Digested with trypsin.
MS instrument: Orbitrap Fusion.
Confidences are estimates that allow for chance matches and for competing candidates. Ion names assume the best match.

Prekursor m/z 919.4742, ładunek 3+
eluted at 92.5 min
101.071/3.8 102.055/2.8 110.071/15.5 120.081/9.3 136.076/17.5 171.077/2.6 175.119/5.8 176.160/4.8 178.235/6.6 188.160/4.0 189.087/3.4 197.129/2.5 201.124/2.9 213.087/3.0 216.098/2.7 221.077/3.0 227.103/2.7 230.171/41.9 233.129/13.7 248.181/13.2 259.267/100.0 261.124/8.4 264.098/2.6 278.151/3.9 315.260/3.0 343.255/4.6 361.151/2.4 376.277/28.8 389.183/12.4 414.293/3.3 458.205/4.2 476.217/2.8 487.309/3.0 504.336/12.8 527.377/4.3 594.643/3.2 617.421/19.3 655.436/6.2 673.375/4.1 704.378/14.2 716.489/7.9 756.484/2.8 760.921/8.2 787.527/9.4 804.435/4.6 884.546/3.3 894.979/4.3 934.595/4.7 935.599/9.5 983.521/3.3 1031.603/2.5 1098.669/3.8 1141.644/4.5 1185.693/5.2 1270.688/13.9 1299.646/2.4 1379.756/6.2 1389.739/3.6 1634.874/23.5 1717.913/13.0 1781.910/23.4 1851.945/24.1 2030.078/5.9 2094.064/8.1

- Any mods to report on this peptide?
  Yes. Mods: a TMT 6/10/11-plex tag on the N-terminus and oxidation on M13.

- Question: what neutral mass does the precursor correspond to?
  2755.401 Da = 3 × (m/z − 1.00728).

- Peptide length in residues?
  Residues: 23.

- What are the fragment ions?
  230.17 → tag ion
1634.87 → b12
1781.91 → b13
110.07 → imm. H
704.38 → b10²⁺
1270.69 → b9
1717.91 → b13-CH4SO
760.92 → b11²⁺
655.44 → b4
343.26 → b1
1141.64 → b8
527.38 → b3
101.07 → imm. Q
1389.74 → b10-H2O
884.55 → b6
983.52 → b15²⁺
414.29 → b2
315.26 → a1
221.08 → y2
102.06 → imm. E
756.48 → b5

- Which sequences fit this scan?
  {"[+229.1629]-LALQTQQEEHINM[+15.9949]ALEALGVTSD": 0.99}

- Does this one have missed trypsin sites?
  None.